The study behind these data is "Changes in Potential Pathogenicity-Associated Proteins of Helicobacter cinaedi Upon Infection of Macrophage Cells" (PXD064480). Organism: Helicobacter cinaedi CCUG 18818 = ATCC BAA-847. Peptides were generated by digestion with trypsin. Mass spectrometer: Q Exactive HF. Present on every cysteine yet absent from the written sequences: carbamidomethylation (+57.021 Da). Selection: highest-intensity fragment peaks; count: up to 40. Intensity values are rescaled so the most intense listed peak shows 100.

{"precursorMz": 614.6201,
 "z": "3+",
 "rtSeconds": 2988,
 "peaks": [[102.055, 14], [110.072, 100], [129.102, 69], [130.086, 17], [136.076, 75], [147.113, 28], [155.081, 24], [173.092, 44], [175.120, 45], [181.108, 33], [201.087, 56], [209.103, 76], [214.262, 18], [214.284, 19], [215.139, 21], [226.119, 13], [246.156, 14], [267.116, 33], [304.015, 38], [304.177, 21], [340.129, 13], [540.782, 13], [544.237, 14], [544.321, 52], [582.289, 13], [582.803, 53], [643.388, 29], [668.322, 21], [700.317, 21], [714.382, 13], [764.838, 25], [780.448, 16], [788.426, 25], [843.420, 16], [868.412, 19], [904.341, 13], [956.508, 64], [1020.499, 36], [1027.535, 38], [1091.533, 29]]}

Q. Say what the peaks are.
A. y(1) 175.120; y(2) 246.156; y(5) 544.321; y(6) 643.388; y(7) 780.448; y(10)^2+ 540.782; y(13)^2+ 700.317; y(14)^2+ 764.838; b(2) 201.087; y(13)-CH4SO^2+ 668.322; a(2) 173.092; Imm-E 102.055; Imm-H 110.072

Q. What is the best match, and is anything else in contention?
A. AEIEGDM(ox)GDQHVGLQAR (prob. 99%)

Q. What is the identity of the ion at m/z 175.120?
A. The signal at m/z 175.120 is annotated y(1): the last residue (R), charge 1+.

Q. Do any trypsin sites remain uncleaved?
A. Missed cleavages: none.

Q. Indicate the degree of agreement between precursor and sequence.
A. Theoretical m/z 614.6197; mass error +0.6 ppm.